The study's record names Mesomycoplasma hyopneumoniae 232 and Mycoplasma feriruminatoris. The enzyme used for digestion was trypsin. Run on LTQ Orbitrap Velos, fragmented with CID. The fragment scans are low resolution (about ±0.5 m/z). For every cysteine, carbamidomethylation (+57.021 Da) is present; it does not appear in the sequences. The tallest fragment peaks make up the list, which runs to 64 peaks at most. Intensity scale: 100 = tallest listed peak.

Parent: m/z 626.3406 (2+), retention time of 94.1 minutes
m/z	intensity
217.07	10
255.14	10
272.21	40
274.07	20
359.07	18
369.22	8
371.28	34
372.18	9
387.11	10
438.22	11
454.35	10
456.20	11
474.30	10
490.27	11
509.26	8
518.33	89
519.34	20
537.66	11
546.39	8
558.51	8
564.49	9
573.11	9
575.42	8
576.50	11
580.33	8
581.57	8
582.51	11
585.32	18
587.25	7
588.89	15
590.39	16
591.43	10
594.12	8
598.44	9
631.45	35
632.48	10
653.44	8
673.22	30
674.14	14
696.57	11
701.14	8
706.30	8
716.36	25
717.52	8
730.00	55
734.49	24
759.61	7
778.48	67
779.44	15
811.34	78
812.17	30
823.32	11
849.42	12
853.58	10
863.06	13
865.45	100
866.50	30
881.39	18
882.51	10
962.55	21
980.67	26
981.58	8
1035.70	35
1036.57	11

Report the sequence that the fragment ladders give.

With a charge of 2+, the precursor at m/z 626.3406 amounts to 1250.667 Da as a neutral molecule.

Starting from water plus a proton (19.018), the y series reads from the C-terminus:
y2 272.21: +253.19 = a gap consistent with P + R
y3 371.28: +99.07 = V
y4 518.33: +147.05 = F
y5 631.45: +113.12 = L/I
y6 778.48: +147.03 = F
y7 865.45: +86.97 = S
y9 1035.70: +170.25 = a gap consistent with A + V, or G + L/I
Last y ion to MH+: 215.97 = a gap consistent with D + T, or E + S

Beginning at a proton (1.007), read the b ions from the N-terminus:
b2 217.07: +216.06 = a gap consistent with D + T, or E + S
b3 274.07: +57.00 = G
b4 387.11: +113.04 = L/I
b5 474.30: +87.19 = S
b7 734.49: +260.19 = a gap consistent with E + M, or F + L/I, or L/I + M(+15.99), or P + Y
b8 881.39: +146.90 = F
b9 980.67: +99.28 = V
From the last b ion to the whole peptide (MH+, less water): 252.99 = a gap consistent with P + R

Sequence with mass gaps: (216.06 Da)GLSFLFV(253.19 Da). Each L may be isoleucine.

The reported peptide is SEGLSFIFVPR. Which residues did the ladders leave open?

Gap 216.06 -> SE (216.075)
Gap 253.19 -> PR (253.154)
Total: 1250.666 Da calculated, 1250.667 Da from the precursor.

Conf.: 0.99
Assigned peaks: 217.07 b2 | 255.14 y2-NH3 | 272.21 y2 | 274.07 b3 | 369.22 b4-H2O | 371.28 y3 | 372.18 y3 isotope | 387.11 b4 | 456.20 b5-H2O | 474.30 b5 | 509.26 y9-H2O++ | 518.33 y4 | 519.34 y4 isotope | 631.45 y5 | 632.48 y5 isotope | 716.36 b7-H2O | 717.52 b7-H2O isotope | 734.49 b7 | 778.48 y6 | 779.44 y6 isotope | 865.45 y7 | 866.50 y7 isotope | 881.39 b8 | 882.51 b8 isotope | 962.55 b9-H2O | 980.67 b9 | 981.58 b9 isotope | 1035.70 y9 | 1036.57 y9 isotope